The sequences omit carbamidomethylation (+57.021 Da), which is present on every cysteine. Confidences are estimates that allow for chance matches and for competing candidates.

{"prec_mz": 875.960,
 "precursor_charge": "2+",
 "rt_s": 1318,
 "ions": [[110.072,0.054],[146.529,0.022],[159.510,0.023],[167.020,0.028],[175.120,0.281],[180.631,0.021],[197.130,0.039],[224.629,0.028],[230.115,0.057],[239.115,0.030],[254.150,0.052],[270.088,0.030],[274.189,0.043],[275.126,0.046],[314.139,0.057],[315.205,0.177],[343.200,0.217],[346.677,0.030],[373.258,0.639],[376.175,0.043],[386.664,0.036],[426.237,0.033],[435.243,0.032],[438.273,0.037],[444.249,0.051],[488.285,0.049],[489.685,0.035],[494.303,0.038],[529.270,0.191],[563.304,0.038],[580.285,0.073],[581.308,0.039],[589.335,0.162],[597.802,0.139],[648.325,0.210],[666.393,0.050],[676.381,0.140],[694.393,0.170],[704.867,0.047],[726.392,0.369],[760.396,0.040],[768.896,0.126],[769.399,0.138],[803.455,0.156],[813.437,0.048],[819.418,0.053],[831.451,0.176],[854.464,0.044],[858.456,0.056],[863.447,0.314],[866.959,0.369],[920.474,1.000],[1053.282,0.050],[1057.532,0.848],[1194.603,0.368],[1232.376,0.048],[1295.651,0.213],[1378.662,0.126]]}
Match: LTGAITHHGHHTDVVR
Probability correct: 99%
PTMs: none; Calculated monoisotopic mass: 1749.9023 Da; Protein match: Armadillo repeat-containing protein 6 (ARMC6, Q6NXE6); Residues: 225-240; Neutral mass: 1749.905 Da; Residues the ladder does not order: G3-A4
What each peak is:
175.120 y_1
274.189 y_2
373.258 y_3
488.285 y_4
589.335 y_5
726.392 y_6
863.447 y_7
920.474 y_8
1057.532 y_9
529.270 y_9++
1194.603 y_10
597.802 y_10++
1295.651 y_11
648.325 y_11++
704.867 y_12++
768.896 y_14++
819.418 y_15++
343.200 b_4
694.393 b_7
831.451 b_8
1378.662 b_13
197.130 b_2-H2O
254.150 b_3-H2O
438.273 b_5-H2O
676.381 b_7-H2O
813.437 b_8-H2O
315.205 a_4
666.393 a_7
803.455 a_8
866.959 prec-H2O++
230.115 internal-TGA
239.115 internal-TH
275.126 internal-HH
376.175 internal-THH
110.072 imm H
769.399 y_14++ 13C

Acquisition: The sample is from Homo sapiens. Precursors were fragmented using HCD.